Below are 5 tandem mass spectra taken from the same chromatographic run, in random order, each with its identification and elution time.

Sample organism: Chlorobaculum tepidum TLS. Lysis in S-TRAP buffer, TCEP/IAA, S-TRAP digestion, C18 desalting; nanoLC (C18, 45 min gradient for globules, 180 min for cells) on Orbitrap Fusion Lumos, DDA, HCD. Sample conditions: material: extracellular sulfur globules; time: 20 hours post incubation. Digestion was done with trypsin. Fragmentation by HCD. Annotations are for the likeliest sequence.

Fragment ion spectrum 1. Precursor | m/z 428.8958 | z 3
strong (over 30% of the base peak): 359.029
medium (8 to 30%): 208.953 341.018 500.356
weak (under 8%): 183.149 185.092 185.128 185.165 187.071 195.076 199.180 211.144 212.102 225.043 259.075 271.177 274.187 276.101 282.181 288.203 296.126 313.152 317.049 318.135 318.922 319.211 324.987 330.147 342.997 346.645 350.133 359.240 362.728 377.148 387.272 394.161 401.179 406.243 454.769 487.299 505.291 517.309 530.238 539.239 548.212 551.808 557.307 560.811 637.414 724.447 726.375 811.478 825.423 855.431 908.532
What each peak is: 274.187 is y2, 387.272 is y3, 500.356 is y4, 637.414 is y5, 319.211 is y5++, 724.447 is y6, 362.728 is y6++, 811.478 is y7, 406.243 is y7++, 908.532 is y8, 454.769 is y8++, 505.291 is y9++, 276.101 is b2, 377.148 is b3, 560.811 is y10-NH3++, 212.102 is b2-CH4SO, 259.075 is b2-NH3, 313.152 is b3-CH4SO
Shortlist:
1. M(+15.99)QTPSSHIIVR	0.99
Eluted at 29.3 min

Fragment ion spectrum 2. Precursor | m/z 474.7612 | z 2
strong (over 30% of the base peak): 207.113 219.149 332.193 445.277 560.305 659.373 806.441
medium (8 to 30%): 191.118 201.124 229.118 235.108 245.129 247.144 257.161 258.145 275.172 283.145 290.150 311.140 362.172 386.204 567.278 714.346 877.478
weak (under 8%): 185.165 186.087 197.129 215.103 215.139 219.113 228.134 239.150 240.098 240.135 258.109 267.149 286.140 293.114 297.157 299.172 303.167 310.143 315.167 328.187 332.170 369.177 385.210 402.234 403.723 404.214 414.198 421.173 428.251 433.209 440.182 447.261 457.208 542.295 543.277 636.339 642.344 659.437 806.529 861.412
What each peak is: 275.172 is y2, 332.193 is y3, 445.277 is y4, 560.305 is y5, 659.373 is y6, 806.441 is y7, 403.723 is y7++, 877.478 is y8, 290.150 is b3, 257.161 is y2-H2O, 258.145 is y2-NH3, 315.167 is y3-NH3, 428.251 is y4-NH3, 542.295 is y5-H2O, 543.277 is y5-NH3, 642.344 is y6-NH3, 186.087 is GQ internal, 191.118 is AF-CO internal, 201.124 is DI-CO internal, 215.103 is VD internal, 219.113 is AF internal, 219.149 is FV-CO internal, 229.118 is DI internal, 247.144 is FV internal, 286.140 is DIG internal, 299.172 is IGQ internal, 328.187 is VDI internal, 362.172 is FVD internal, 385.210 is VDIG internal, 414.198 is DIGQ internal, 433.209 is AFVD internal
Shortlist:
1. AAFVDIGQK	0.99
Eluted at 34.7 min

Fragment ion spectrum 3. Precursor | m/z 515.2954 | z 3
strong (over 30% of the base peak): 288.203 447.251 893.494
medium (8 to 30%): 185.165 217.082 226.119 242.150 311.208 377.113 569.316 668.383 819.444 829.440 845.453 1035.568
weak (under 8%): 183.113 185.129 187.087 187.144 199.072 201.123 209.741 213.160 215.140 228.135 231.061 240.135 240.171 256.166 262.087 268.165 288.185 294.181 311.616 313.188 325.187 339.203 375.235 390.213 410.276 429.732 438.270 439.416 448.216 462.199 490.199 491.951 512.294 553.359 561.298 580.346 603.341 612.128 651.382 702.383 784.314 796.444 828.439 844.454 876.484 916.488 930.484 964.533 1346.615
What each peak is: 288.203 is y2, 375.235 is y3, 512.294 is y4, 569.316 is y5, 668.383 is y6, 796.444 is y7, 893.494 is y8, 447.251 is y8++, 964.533 is y9, 1035.568 is y10, 603.341 is y12++, 226.119 is b3, 339.203 is b4, 580.346 is b7, 651.382 is b8, 390.213 is y7-NH3++, 311.208 is a4, 183.113 is SL-H2O internal, 185.129 is LA internal, 201.123 is SL internal, 228.135 is QV internal, 240.135 is AAP internal, 242.150 is GLA internal, 256.166 is LAA internal, 268.165 is PGI internal, 313.188 is GLAA internal, 325.187 is PQV internal, 438.270 is PGIGL internal
Shortlist:
1. APGIGLAAPQVGHSLR	0.99
Eluted at 37.6 min

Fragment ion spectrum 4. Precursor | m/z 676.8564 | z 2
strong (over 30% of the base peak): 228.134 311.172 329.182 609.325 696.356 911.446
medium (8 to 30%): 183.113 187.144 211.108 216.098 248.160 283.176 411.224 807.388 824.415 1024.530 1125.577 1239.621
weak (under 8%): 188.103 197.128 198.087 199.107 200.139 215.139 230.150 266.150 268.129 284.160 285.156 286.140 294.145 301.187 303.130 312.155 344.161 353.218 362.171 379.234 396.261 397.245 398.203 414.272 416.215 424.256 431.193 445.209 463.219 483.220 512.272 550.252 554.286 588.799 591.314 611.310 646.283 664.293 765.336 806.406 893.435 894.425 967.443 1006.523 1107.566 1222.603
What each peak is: 248.160 is y2, 411.224 is y3, 512.272 is y4, 609.325 is y5, 696.356 is y6, 824.415 is y7, 911.446 is y8, 1024.530 is y9, 1125.577 is y10, 1239.621 is y11, 228.134 is b2, 329.182 is b3, 230.150 is y2-H2O, 591.314 is y5-H2O, 806.406 is y7-H2O, 807.388 is y7-NH3, 893.435 is y8-H2O, 894.425 is y8-NH3, 1006.523 is y9-H2O, 1107.566 is y10-H2O, 554.286 is y10-H2O++, 1222.603 is y11-NH3, 611.310 is y11-H2O++, 211.108 is b2-NH3, 311.172 is b3-H2O, 312.155 is b3-NH3, 424.256 is b4-H2O, 200.139 is a2, 301.187 is a3, 187.144 is TI-CO internal, 188.103 is NT-CO internal, 197.128 is TI-H2O internal, 198.087 is NT-H2O internal, 199.107 is PT internal, 215.139 is TI internal, 216.098 is NT internal, 268.129 is SPT-H2O internal, 286.140 is SPT internal, 303.130 is SQS internal, 344.161 is PTY-H2O internal, 362.171 is PTY internal, 416.215 is NTIS internal, 463.219 is PTYT internal
Shortlist:
1. INTISQSPTYTK	0.99
Eluted at 28.9 min

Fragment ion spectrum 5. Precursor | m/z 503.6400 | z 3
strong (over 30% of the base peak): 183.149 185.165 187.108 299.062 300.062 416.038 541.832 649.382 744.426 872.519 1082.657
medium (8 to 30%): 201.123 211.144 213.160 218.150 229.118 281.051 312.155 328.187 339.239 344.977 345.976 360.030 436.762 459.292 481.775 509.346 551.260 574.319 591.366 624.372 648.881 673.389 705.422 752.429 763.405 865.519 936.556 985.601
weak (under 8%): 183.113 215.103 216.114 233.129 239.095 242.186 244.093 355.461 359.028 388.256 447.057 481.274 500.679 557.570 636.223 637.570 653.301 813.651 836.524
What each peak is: 218.150 is y2, 459.292 is y4, 574.319 is y5, 673.389 is y6, 744.426 is y7, 872.519 is y8, 436.762 is y8++, 985.601 is y9, 1082.657 is y10, 541.832 is y10++, 591.366 is y11++, 648.881 is y12++, 705.422 is y13++, 213.160 is b2, 328.187 is b3, 836.524 is b8, 201.123 is y2-NH3, 185.165 is a2, 183.149 is PL-CO internal, 187.108 is DV-CO internal, 211.144 is PL internal, 215.103 is DV internal, 229.118 is LD internal, 242.186 is LK internal, 244.093 is DQ internal, 312.155 is DVP internal, 339.239 is PLK internal, 509.346 is PLKAV internal, 624.372 is PLKAVD internal
Shortlist:
1. VLDVPLKAVDQLAK	0.99
Eluted at 43.7 min